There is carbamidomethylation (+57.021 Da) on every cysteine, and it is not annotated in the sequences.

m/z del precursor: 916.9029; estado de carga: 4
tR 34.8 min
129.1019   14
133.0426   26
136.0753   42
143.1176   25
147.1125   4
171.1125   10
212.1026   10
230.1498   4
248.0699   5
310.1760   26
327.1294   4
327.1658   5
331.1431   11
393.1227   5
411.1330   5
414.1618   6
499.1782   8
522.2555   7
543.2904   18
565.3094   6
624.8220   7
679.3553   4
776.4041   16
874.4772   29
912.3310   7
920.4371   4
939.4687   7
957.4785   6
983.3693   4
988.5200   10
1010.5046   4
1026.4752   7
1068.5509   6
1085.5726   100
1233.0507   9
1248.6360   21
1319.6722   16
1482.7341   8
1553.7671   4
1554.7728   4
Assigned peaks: 129.10 [y1-H2O]; 133.04 [immonium C(cam)]; 136.08 [immonium Y]; 143.12 [a2]; 147.11 [y1]; 171.11 [b2]; 212.10 [internal NP]; 230.15 [internal TK]; 248.07 [internal CS]; 310.18 [y2]; 327.13 [internal DNP]; 331.14 [b3]; 393.12 [internal CSY-H2O]; 411.13 [internal CSY]; 414.16 [internal PSDN]; 499.18 [internal PDNGD]; 522.26 [y4]; 543.29 [y9^2]; 565.31 [internal PVRPD]; 624.82 [y10^2]; 874.48 [y7]; 920.44 [y16^2]; 988.52 [y8]; 1026.48 [y18^2]; 1068.55 [y9-NH3]; 1085.57 [y9]; 1233.05 [y22^2]; 1248.64 [y10]; 1319.67 [y11]; 1482.73 [y12]; 1553.77 [y13]; 1554.77 [y13+i]
Suggested sequence: GLCSYM(+15.99)GDATKPSDNPDNGDAYAYPNPVRPDYK
ID confidence: very likely
Competing matches: nothing close
PTMs: oxidation on M6
Precursor mass error: -1.6 ppm
Backbone bonds with an ion: 15 of 32
Precursor neutral mass: 3663.582 Da
Residues whose order the peaks leave open: G1-L2, S4-K11, P12-N15, P16-D17, N18-D20, P27-R29, P30-D31

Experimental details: The biological source of the sample is Prevotella intermedia ATCC 25611 = DSM 20706. Conditions of this sample: strain: ATCC 25611. The proteins were cleaved with trypsin. Acquired on Orbitrap Fusion Lumos.